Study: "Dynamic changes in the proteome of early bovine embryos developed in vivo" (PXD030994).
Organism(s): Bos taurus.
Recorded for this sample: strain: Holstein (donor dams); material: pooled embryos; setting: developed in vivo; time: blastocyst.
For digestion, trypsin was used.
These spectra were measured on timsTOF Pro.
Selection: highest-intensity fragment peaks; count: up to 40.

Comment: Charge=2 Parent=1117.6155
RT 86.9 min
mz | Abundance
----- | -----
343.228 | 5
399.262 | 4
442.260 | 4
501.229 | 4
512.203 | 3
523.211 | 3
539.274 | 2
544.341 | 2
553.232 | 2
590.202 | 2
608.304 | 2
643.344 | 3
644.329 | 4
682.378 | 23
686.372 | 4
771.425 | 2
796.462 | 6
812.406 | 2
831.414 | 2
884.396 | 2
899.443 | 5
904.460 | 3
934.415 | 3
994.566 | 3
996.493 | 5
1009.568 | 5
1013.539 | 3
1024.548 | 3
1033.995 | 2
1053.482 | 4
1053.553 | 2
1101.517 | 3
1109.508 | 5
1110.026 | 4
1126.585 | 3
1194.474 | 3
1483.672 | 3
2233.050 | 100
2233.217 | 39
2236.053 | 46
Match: TNILNSEQIIVDVLPNQPVK (0.90)
Modifications: none
Formula: C99H168N26O32
Calculated mass: 2233.2318 Da
Share of listed intensity explained: 17%
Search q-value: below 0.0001
Source protein: Structural maintenance of chromosomes flexible hinge domain-containing protein 1 (SMCHD1, A0AAA9RTW0)
Observed mass: 2233.216 Da
Residues whose order the peaks leave open: T1-L4, N5-S6, E7-I9, I10-V11, D12-L14, P15-Q17, P18-K20
Annotation:
- 343.228: y3
- 442.260: b4
- 539.274: b5-NH3
- 643.344: b6
- 682.378: y6
- 796.462: y14(2+)
- 996.493: b9-NH3
- 1009.568: y9
- 1013.539: b9